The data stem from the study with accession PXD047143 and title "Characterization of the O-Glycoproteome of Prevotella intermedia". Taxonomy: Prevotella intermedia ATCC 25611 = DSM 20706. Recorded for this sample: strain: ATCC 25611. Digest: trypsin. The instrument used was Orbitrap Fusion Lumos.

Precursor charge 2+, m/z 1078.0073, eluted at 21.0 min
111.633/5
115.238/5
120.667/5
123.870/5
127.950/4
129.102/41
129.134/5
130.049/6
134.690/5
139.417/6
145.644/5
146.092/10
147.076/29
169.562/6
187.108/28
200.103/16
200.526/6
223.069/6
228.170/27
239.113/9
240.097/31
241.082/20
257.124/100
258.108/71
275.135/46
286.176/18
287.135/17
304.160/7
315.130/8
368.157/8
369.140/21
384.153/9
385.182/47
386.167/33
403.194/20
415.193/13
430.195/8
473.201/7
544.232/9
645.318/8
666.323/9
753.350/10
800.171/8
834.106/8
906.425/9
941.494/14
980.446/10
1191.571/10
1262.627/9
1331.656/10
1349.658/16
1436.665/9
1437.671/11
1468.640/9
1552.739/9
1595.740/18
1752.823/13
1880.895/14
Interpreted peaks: {"130.049": "y1-NH3", "147.076": "y1", "187.108": "b2", "257.124": "y2-H2O", "258.108": "y2-NH3", "275.135": "y2", "286.176": "b3", "287.135": "internal-SAQ", "385.182": "y3-H2O", "386.167": "y3-NH3", "403.194": "y3", "415.193": "internal-SAQQ", "430.195": "internal-PSGTS", "544.232": "y5-NH3", "666.323": "b15-H2O++", "753.350": "b17-H2O++", "1262.627": "b14", "1331.656": "b15-H2O", "1349.658": "b15", "1752.823": "b20", "1880.895": "b21"}
Interpretation: SVVKPSGTSSSSSASSSASAQQQ
Certainty: fairly high
Mods: none | Share of listed intensity explained: 57% | Backbone bonds with an ion: 7 of 22 | Precursor neutral mass: 2154.000 Da | Peptide ends: one end was not made by the enzyme | Stretches of unproven order: S1-V2, K4-A14, S16-A20